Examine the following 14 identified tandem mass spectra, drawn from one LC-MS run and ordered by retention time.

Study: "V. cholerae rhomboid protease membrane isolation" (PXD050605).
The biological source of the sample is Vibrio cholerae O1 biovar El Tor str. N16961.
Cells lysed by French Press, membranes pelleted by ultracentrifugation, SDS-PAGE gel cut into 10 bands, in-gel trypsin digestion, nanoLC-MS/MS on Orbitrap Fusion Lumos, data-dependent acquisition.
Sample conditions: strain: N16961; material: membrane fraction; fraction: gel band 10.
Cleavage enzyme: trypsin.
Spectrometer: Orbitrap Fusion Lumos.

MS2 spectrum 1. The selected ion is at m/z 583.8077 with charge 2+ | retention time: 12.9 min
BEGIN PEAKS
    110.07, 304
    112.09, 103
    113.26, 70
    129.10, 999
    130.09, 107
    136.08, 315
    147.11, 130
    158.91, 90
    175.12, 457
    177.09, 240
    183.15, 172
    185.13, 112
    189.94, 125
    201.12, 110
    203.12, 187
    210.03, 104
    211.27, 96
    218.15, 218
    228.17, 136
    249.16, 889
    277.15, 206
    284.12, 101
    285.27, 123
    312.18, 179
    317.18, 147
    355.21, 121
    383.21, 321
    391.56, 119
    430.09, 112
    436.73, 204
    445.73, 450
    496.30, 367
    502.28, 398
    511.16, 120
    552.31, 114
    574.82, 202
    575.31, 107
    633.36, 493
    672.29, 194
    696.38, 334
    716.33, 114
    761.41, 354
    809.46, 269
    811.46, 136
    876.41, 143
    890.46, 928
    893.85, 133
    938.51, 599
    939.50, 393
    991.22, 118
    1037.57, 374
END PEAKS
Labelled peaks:
- 175.12: y1
- 312.18: y2
- 383.21: y3
- 496.30: y4
- 633.36: y5
- 317.18: y5(2+)
- 761.41: y6
- 890.46: y7
- 445.73: y7(2+)
- 502.28: y8(2+)
- 277.15: b2
- 436.73: y7-H2O(2+)
- 249.16: a2
- 185.13: internal-LA
- 110.07: imm(H)
- 112.09: imm(R-NH3)
- 136.08: imm(Y)
Ranked matches: {"YIEQHLAHR": "99%"}
Modified residues: none | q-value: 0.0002 | Protein match: Transcriptional regulator, AraC/XylS family (VC_A1074, Q9KKM9)

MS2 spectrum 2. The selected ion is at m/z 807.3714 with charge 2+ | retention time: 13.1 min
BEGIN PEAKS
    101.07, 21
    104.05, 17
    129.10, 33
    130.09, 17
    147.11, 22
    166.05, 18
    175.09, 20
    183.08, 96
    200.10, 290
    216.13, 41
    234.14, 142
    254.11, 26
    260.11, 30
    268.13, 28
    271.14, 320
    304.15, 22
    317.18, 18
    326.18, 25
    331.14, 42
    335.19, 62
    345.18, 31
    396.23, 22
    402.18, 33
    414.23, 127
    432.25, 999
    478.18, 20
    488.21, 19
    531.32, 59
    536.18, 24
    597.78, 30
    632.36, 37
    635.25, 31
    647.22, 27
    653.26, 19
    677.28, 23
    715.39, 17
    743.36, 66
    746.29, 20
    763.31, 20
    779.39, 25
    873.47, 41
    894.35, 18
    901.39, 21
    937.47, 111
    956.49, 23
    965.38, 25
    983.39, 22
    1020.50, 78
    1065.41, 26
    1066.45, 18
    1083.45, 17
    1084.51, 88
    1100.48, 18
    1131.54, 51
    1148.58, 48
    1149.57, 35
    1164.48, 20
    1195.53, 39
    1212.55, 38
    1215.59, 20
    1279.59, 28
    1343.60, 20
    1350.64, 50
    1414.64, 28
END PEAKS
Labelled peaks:
- 147.11: y1
- 234.14: y2
- 335.19: y3
- 432.25: y4
- 531.32: y5
- 632.36: y6
- 779.39: y7
- 937.47: y9
- 1084.51: y10
- 1212.55: y11
- 1343.60: y12
- 1414.64: y13
- 200.10: b2
- 271.14: b3
- 402.18: b4
- 677.28: b6
- 129.10: y1-H2O
- 130.09: y1-NH3
- 216.13: y2-H2O
- 317.18: y3-H2O
- 414.23: y4-H2O
- 873.47: y9-CH4SO
- 1020.50: y10-CH4SO
- 1195.53: y11-NH3
- 597.78: y11-H2O(2+)
- 1350.64: y13-CH4SO
- 183.08: b2-NH3
- 254.11: b3-NH3
- 1065.41: b10-H2O
- 1164.48: b11-H2O
- 260.11: internal-MQ
- 331.14: internal-QAM
- 478.18: internal-AMQM[+15.9949]
- 101.07: imm(Q)
- 104.05: imm(M)
Ranked matches: {"AQAMQM[+15.9949]GTM[+15.9949]TVPTSK": "99%"}
Modified residues: oxidation on M6 and oxidation on M9 | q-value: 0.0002 | Protein match: Uncharacterized protein (VC_A0547, Q9KM42)

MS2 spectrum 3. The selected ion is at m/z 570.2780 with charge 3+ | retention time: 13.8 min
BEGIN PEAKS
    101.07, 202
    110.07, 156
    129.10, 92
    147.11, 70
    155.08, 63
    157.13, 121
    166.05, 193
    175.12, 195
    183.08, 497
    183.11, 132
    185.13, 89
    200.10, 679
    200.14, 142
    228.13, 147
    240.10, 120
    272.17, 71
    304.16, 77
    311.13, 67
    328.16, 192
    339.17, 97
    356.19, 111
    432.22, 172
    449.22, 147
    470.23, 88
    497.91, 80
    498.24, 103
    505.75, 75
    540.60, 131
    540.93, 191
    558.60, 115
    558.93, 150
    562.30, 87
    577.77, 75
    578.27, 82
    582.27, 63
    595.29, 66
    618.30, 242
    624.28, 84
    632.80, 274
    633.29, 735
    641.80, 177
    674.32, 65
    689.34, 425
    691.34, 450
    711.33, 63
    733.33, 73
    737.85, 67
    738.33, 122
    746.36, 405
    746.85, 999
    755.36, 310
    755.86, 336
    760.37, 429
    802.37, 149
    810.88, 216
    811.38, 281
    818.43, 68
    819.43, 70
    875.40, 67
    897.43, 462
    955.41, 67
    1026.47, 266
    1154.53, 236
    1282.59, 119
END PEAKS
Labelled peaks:
- 175.12: y1
- 304.16: y2
- 432.22: y3
- 618.30: y4
- 689.34: y5
- 760.37: y6
- 897.43: y7
- 449.22: y7(2+)
- 1026.47: y8
- 1154.53: y9
- 577.77: y9(2+)
- 1282.59: y10
- 641.80: y10(2+)
- 691.34: y11(2+)
- 755.36: y12(2+)
- 200.10: b2
- 328.16: b3
- 632.80: y10-H2O(2+)
- 633.29: y10-NH3(2+)
- 746.36: y12-H2O(2+)
- 746.85: y12-NH3(2+)
- 810.88: y13-NH3(2+)
- 183.08: b2-NH3
- 311.13: b3-NH3
- 228.13: internal-QV
- 356.19: internal-QQV
- 101.07: imm(Q)
- 110.07: imm(H)
- 578.27: y9(2+) M+1
- 755.86: y12(2+) M+1
- 811.38: y13-NH3(2+) M+1
Ranked matches: {"AQQVQQEHAAWQER": "99%"}
Modified residues: none | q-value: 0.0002 | Protein match: Cell division protein ZapB (zapB, Q9KNP5)

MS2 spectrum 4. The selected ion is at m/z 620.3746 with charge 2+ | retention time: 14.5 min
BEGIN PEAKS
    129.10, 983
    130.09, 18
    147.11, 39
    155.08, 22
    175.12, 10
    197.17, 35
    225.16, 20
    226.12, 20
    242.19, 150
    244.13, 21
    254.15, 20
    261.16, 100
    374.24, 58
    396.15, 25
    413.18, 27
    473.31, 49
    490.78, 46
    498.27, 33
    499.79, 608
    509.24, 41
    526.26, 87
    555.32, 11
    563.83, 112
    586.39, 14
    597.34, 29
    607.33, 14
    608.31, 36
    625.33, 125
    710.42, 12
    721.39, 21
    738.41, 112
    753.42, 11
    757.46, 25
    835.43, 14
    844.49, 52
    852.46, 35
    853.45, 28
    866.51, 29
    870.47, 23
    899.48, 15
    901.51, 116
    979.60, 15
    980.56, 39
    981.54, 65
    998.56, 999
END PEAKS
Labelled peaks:
- 175.12: y1
- 998.56: y9
- 499.79: y9(2+)
- 242.19: b2
- 738.41: b7
- 866.51: y8-H2O
- 980.56: y9-H2O
- 981.54: y9-NH3
- 490.78: y9-H2O(2+)
- 225.16: b2-NH3
- 721.39: b7-NH3
- 710.42: a7
Ranked matches: {"KINDGIPILTR": "90%"}
Modified residues: none | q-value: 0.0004 | Protein match: Type II secretion system protein E (F0M16_10595, A0A5B1C202)

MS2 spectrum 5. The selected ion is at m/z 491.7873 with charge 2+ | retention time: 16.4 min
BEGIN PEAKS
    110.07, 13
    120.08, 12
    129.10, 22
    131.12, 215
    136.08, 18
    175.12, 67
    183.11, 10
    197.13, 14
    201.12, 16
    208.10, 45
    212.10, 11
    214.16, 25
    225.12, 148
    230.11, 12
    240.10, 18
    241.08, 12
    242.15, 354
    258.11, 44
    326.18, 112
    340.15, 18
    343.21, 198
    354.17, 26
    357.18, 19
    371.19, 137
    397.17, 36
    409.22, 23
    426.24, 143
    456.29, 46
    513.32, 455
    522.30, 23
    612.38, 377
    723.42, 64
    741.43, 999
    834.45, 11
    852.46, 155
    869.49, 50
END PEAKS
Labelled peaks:
- 175.12: y1
- 343.21: y3
- 456.29: y4
- 513.32: y5
- 612.38: y6
- 741.43: y7
- 869.49: y8
- 242.15: b2
- 371.19: b3
- 326.18: y3-NH3
- 723.42: y7-H2O
- 852.46: y8-NH3
- 426.24: y8-H2O(2+)
- 225.12: b2-NH3
- 354.17: b3-NH3
- 214.16: a2
- 230.11: internal-QE-CO
- 240.10: internal-QE-H2O
- 258.11: internal-QE
- 357.18: internal-QEV
Ranked matches: {"LQEVGLPAR": "99%"}
Modified residues: none | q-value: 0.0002 | Protein match: Guanosine-3',5'-bis(diphosphate) 3'-pyrophosphohydrolase (spoT, Q9KNM2)

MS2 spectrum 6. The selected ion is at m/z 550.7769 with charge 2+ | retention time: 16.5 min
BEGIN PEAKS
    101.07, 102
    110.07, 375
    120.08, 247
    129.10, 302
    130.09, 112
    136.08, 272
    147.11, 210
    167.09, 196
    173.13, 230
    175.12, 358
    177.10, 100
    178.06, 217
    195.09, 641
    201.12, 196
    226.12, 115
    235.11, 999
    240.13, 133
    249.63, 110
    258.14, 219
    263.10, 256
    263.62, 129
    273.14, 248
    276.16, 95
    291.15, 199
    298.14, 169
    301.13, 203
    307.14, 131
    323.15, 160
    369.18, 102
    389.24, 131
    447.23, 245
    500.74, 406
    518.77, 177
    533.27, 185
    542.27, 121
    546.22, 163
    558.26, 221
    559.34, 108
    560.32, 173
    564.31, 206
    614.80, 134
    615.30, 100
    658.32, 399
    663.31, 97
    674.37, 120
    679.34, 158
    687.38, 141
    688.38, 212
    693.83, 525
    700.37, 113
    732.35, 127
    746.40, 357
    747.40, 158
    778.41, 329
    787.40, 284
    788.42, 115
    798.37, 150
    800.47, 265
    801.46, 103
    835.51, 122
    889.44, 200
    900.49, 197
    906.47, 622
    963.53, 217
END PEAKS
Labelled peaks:
- 175.12: y1
- 564.31: y4
- 679.34: y5
- 778.41: y6
- 906.47: y7
- 195.09: b2
- 323.15: b3
- 889.44: y7-NH3
- 167.09: a2
- 542.27: p-NH3(2+)
- 101.07: imm(Q)
- 110.07: imm(H)
- 120.08: imm(F)
Ranked matches: {"GHQVDLFER": "99%"}
Modified residues: none | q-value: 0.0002 | Protein match: 2,4-dienoyl-CoA reductase (VC_1993, Q9KQK5)

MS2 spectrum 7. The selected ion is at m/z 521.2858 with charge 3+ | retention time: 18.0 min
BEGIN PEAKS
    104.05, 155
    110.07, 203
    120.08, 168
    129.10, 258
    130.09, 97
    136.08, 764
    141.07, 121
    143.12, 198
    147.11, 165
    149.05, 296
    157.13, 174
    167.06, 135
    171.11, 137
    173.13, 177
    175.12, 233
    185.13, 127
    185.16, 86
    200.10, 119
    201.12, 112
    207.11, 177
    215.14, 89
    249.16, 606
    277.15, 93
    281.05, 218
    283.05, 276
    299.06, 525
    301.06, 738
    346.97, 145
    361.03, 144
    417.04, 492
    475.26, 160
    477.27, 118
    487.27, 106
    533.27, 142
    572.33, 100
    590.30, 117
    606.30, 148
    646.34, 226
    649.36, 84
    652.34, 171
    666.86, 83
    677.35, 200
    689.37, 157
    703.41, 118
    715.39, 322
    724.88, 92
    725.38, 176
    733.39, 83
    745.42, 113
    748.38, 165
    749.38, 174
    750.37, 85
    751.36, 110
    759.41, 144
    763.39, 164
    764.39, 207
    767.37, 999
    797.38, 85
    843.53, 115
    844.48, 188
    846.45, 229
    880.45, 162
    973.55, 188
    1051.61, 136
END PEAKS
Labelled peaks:
- 175.12: y1
- 646.34: y5
- 759.41: y6
- 973.55: y8
- 487.27: y8(2+)
- 572.33: y10(2+)
- 689.37: y12(2+)
- 724.88: y13(2+)
- 185.13: b2
- 157.13: a2
- 104.05: imm(M)
Ranked matches: {"IASM[+15.9949]GLTLLNDKNR": "90%"}
Modified residues: oxidation on M4 | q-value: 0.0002 | Protein match: TRAP C4-dicarboxylate transport system permease DctM subunit domain-containing protein (VC_0429, Q9KUT6)
Apparently also in the isolation window: AVNVNTNVAAMTAQR, 3+, precursor 520.60. Ions: b2 171.11, y4 475.26, y5 606.30, y6 677.35, y7 748.38

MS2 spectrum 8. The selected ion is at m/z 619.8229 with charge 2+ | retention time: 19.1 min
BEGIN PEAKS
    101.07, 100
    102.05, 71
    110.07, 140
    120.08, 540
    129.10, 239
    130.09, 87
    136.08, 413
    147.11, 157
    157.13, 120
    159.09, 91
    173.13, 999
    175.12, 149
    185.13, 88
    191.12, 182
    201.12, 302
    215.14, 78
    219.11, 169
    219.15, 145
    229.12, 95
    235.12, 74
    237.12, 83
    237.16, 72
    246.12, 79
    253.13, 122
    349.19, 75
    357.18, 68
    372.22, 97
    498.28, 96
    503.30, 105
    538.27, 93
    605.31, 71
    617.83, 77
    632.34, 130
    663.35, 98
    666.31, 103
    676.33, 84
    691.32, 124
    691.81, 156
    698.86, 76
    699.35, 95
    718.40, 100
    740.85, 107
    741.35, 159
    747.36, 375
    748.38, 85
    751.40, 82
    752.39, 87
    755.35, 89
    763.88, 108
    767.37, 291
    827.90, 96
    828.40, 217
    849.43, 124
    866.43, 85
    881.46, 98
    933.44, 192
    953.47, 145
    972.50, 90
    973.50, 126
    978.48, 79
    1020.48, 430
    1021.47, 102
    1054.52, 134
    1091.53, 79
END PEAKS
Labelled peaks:
- 175.12: y1
- 666.31: y5
- 767.37: y6
- 953.47: y8
- 1054.52: y9
- 185.13: b2
- 157.13: a2
- 101.07: imm(Q)
- 102.05: imm(E)
- 120.08: imm(F)
Ranked matches: {"ALTSVTSEFQR": "99%"}
Modified residues: none | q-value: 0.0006 | Protein match: ATP-dependent lipid A-core flippase (msbA, Q9KQW9)

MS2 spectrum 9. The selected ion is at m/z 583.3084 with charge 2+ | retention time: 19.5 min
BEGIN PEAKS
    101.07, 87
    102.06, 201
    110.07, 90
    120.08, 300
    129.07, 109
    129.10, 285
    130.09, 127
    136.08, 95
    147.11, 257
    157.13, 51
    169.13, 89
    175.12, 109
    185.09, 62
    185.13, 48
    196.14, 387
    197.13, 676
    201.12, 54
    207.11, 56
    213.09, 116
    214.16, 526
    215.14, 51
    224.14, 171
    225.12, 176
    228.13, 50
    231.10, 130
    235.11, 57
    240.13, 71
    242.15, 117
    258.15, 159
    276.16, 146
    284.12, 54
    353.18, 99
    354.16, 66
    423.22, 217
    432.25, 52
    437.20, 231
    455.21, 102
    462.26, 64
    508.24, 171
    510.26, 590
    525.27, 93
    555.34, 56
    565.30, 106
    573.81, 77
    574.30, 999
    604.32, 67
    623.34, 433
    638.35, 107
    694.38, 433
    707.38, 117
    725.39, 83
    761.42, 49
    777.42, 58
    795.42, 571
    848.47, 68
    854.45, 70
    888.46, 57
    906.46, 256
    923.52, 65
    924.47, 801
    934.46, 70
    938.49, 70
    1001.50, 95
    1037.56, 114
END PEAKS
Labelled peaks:
- 147.11: y1
- 276.16: y2
- 423.22: y3
- 510.26: y4
- 623.34: y5
- 694.38: y6
- 795.42: y7
- 924.47: y8
- 1037.56: y9
- 242.15: b2
- 129.10: y1-H2O
- 130.09: y1-NH3
- 258.15: y2-H2O
- 777.42: y7-H2O
- 906.46: y8-H2O
- 224.14: b2-H2O
- 225.12: b2-NH3
- 353.18: b3-H2O
- 354.16: b3-NH3
- 455.21: b4-NH3
- 525.27: b5-H2O
- 638.35: b6-H2O
- 725.39: b7-H2O
- 1001.50: b9-H2O
- 101.07: a1
- 214.16: a2
- 574.30: p-H2O(2+)
- 157.13: internal-AL-CO
- 185.13: internal-AL
- 201.12: internal-LS
- 207.11: internal-SF-CO
- 213.09: internal-ET-H2O
- 231.10: internal-ET
- 235.11: internal-SF
- 102.06: imm(E)
- 120.08: imm(F)
Ranked matches: {"QIETALSFEK": "99%"}
Modified residues: none | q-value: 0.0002 | Protein match: Glutamine--fructose-6-phosphate aminotransferase [isomerizing] (glmS, Q9KUM8)

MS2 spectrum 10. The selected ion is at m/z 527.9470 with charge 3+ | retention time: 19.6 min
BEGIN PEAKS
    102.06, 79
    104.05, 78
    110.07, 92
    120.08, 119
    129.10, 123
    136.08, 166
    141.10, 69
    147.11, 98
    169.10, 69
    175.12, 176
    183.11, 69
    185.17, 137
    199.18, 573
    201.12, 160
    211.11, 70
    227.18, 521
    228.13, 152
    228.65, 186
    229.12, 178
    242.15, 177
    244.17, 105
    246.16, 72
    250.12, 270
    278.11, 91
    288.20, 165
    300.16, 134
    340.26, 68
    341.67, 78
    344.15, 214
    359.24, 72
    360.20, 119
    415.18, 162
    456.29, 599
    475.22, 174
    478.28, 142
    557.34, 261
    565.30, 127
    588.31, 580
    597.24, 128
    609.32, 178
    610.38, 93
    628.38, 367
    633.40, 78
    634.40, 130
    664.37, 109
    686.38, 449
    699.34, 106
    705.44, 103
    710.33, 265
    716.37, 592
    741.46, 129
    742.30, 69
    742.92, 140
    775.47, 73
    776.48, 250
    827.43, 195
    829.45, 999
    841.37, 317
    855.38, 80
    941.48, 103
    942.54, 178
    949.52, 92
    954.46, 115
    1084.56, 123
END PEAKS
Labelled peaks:
- 175.12: y1
- 288.20: y2
- 359.24: y3
- 456.29: y4
- 228.65: y4(2+)
- 557.34: y5
- 628.38: y6
- 741.46: y7
- 597.24: b5
- 710.33: b6
- 841.37: b7
- 954.46: b8
- 102.06: imm(E)
- 104.05: imm(M)
- 110.07: imm(H)
Ranked matches: {"VAC[+57.0215]HEIMLATPAIR": "99%"}
Modified residues: carbamidomethylation on C3 | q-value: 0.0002 | Protein match: Twitching motility protein PilT (VC_0462, Q9KUQ3)

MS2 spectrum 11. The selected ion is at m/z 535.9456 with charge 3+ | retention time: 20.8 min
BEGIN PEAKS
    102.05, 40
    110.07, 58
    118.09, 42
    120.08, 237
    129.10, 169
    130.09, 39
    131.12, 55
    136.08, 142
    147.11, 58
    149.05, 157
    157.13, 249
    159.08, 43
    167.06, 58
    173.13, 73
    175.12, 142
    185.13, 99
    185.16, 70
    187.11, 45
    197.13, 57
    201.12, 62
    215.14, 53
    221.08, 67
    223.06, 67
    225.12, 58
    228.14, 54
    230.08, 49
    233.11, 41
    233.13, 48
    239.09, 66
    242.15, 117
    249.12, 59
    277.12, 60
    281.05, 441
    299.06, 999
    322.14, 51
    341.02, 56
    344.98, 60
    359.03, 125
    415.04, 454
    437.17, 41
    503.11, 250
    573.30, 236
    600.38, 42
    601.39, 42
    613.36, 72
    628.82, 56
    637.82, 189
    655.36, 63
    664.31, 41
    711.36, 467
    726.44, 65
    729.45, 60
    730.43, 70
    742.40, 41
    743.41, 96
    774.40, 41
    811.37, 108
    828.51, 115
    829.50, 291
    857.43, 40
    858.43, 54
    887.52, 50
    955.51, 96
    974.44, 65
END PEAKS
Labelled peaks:
- 175.12: y1
- 573.30: y9(2+)
- 637.82: y10(2+)
- 711.36: y11(2+)
- 185.13: b2
- 628.82: y10-H2O(2+)
- 157.13: a2
- 102.05: imm(E)
- 120.08: imm(F)
Ranked matches: {"ALFESIEEDQIRR": "90%"}
Modified residues: none | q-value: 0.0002 | Protein match: 4-hydroxyphenylpyruvate dioxygenase (VC_1344, H9L4S8)

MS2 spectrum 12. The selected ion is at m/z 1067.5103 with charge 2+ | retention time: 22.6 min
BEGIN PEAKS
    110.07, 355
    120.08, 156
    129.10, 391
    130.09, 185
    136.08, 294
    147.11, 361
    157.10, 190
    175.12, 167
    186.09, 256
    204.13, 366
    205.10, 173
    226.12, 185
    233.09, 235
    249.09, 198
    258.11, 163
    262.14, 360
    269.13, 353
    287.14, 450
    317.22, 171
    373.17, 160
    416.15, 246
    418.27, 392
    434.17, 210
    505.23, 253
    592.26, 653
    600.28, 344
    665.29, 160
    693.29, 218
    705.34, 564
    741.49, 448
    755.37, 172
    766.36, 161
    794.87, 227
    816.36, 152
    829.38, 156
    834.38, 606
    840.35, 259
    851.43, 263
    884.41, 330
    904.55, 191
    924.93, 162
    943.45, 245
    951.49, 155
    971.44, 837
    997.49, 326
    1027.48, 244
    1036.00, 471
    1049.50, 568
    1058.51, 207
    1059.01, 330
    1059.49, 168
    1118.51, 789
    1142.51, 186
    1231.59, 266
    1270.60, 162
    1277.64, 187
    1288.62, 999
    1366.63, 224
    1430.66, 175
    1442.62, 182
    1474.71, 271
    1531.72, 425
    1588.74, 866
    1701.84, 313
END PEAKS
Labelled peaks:
- 147.11: y1
- 204.13: y2
- 317.22: y3
- 418.27: y4
- 1277.64: y12
- 258.11: b2
- 129.10: y1-H2O
- 130.09: y1-NH3
- 693.29: b6-NH3
- 840.35: b7-NH3
- 1058.51: p-H2O(2+)
- 110.07: imm(H)
- 120.08: imm(F)
- 1059.01: p-H2O(2+) M+1
Ranked matches: {"QELSDHFAQTAEMLDTLGK": "90%"}
Modified residues: none | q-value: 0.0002 | Protein match: Z-ring associated protein G (VC_0567, Q9KUF4)

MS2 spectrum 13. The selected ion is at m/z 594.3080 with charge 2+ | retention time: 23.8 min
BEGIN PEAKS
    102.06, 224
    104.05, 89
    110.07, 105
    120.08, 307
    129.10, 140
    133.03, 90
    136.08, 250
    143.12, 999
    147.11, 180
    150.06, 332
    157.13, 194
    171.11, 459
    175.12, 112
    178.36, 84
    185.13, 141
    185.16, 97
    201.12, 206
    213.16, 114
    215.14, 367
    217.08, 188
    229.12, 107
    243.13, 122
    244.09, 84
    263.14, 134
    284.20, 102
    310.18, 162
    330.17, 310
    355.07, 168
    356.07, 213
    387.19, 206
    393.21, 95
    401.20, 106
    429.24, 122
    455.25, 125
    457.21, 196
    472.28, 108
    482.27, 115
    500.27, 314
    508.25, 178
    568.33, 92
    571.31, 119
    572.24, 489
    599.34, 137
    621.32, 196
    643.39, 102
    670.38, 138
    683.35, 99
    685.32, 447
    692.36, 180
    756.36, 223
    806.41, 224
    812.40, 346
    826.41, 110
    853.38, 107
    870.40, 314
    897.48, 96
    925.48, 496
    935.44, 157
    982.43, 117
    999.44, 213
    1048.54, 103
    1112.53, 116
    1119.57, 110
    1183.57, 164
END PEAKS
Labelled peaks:
- 150.06: y1
- 263.14: y2
- 455.25: b4
- 568.33: b5
- 683.35: b6
- 812.40: b7
- 925.48: b8
- 897.48: a8
- 102.06: imm(E)
- 104.05: imm(M)
- 110.07: imm(H)
- 120.08: imm(F)
Ranked matches: {"VFAHLDELLM": "99%"}
Modified residues: none | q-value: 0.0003 | Protein match: CheC-like protein domain-containing protein (VC_1083, Q9KT22)

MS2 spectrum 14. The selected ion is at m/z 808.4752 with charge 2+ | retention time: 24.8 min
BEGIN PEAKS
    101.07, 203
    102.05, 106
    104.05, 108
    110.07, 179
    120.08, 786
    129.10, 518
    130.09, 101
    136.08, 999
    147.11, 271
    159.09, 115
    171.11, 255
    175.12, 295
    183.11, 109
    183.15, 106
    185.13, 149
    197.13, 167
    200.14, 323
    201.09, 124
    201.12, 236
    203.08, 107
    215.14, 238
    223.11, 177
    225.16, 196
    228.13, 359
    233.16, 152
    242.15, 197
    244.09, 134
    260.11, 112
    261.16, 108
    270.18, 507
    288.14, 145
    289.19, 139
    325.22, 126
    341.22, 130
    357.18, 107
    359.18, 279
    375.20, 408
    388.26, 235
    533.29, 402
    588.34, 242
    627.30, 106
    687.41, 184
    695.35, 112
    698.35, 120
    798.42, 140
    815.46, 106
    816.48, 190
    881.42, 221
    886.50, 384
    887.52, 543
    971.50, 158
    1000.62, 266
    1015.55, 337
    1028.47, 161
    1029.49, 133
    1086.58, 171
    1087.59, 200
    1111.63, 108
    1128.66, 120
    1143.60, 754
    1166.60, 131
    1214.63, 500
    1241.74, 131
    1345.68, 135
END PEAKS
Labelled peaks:
- 147.11: y1
- 388.26: y3
- 816.48: y7
- 887.52: y8
- 1000.62: y9
- 1128.66: y10
- 1241.74: y11
- 228.13: b2
- 375.20: b3
- 129.10: y1-H2O
- 130.09: y1-NH3
- 1111.63: y10-NH3
- 200.14: a2
- 101.07: imm(Q)
- 120.08: imm(F)
Ranked matches: {"NLFLQIADISLLQK": "99%"}
Modified residues: none | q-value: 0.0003 | Protein match: Glycine--tRNA ligase beta subunit (glyS, Q9KVW8)